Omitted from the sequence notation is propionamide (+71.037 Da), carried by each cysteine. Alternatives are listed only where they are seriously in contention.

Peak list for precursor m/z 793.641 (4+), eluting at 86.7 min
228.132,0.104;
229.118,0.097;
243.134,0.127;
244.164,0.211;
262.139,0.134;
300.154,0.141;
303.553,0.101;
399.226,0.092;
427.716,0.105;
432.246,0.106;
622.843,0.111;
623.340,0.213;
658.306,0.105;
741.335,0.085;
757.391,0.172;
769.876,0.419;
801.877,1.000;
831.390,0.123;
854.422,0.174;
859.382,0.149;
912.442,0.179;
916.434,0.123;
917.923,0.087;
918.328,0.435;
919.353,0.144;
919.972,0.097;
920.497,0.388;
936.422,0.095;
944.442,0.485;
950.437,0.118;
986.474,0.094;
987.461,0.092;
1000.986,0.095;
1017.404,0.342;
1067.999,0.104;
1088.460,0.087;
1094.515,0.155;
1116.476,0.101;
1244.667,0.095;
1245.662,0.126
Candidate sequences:
#1 SVEDAGITVIGELGLDPGLDHM[Oxidation]LAM[Oxidation]ETIDK (prob. 60%)
Observed mass: 3170.535 Da
What each peak is:
262.139,y2
801.877,y14(2+)
944.442,y17(2+)
1000.986,y18(2+)
769.876,y14-CH4SO(2+)
912.442,y17-CH4SO(2+)
854.422,b9-H2O
300.154,int IGE
399.226,int VIGE

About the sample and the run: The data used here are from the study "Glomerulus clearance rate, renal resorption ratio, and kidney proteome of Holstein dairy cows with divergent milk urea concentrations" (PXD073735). Sample: Bos taurus. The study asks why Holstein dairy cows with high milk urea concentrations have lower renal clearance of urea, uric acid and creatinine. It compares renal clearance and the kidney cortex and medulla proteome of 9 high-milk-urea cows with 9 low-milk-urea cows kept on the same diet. The sample: strain: German Holstein; material: kidney cortex and medulla; medium: total mixed ration, 15% crude protein. Digested with trypsin. Spectra were acquired on Q Exactive HF.